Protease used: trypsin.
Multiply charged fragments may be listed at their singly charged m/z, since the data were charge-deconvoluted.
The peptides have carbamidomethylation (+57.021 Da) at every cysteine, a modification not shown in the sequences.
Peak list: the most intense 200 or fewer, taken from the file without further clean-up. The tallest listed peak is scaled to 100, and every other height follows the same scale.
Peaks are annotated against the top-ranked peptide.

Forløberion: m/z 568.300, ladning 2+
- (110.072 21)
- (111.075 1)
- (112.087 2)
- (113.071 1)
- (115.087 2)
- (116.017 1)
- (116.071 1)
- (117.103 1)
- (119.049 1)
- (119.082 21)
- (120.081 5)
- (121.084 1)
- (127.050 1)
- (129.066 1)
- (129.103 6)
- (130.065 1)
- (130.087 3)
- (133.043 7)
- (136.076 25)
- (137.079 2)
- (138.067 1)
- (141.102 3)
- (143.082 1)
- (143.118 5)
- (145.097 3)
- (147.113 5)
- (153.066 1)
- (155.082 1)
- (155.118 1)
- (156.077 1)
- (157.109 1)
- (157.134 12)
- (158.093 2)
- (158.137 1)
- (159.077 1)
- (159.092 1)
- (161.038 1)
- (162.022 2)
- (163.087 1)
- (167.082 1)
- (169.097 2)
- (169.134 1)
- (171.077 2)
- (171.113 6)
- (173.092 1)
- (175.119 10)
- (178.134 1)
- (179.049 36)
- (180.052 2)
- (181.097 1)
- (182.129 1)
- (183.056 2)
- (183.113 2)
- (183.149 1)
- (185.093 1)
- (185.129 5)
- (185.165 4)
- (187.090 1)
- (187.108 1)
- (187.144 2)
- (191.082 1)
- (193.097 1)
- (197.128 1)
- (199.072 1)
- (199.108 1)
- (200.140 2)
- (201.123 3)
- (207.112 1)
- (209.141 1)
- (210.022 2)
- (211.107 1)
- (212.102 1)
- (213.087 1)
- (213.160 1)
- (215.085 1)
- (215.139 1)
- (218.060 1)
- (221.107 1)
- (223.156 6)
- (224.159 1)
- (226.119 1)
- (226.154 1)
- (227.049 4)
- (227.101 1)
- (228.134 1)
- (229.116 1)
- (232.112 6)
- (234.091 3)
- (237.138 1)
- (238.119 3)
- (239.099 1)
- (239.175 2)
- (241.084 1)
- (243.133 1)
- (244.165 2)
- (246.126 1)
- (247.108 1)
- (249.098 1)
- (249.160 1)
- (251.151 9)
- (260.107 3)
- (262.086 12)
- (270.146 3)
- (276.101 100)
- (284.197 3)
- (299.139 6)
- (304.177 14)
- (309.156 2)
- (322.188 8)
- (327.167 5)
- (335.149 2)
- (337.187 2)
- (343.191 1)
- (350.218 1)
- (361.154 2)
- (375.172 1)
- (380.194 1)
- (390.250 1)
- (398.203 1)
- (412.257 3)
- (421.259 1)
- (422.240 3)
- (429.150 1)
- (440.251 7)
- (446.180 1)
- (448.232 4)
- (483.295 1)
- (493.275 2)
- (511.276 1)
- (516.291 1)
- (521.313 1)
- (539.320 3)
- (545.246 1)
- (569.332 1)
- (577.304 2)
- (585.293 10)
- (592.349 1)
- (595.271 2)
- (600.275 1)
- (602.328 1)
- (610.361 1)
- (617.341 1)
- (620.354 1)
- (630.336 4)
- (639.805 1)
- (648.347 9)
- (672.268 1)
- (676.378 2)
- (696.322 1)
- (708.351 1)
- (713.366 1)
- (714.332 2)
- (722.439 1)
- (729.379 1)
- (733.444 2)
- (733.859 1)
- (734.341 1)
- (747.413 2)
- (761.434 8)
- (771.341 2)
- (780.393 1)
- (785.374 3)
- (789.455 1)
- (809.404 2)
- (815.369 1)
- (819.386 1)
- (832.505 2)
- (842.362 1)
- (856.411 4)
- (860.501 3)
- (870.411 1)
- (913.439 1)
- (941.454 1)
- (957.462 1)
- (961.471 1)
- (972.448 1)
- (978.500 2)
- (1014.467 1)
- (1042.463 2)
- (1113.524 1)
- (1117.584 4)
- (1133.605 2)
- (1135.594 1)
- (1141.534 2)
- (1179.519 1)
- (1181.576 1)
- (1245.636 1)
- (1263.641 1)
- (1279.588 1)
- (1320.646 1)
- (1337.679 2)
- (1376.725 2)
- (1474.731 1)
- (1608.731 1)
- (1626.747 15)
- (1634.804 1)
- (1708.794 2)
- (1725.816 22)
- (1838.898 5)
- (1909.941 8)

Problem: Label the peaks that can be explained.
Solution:
179.049 y1
276.101 y2
375.172 y3
251.151 b2
322.188 b3
577.304 b6
648.347 b7
761.434 b8
860.501 b9
161.038 y1-H2O
304.177 b3-H2O
630.336 b7-H2O
223.156 a2
620.354 a7
832.505 a9
1135.594 prec
226.119 int APG
284.197 int ALV
327.167 int APGT
440.251 int PGTAL
539.320 int PGTALV
110.072 Imm-H
133.043 Imm-C(cam)
111.075 Imm-H+i
180.052 y1+i
224.159 a2+i

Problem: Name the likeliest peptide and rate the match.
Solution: HIAPGTALVPC (very strong)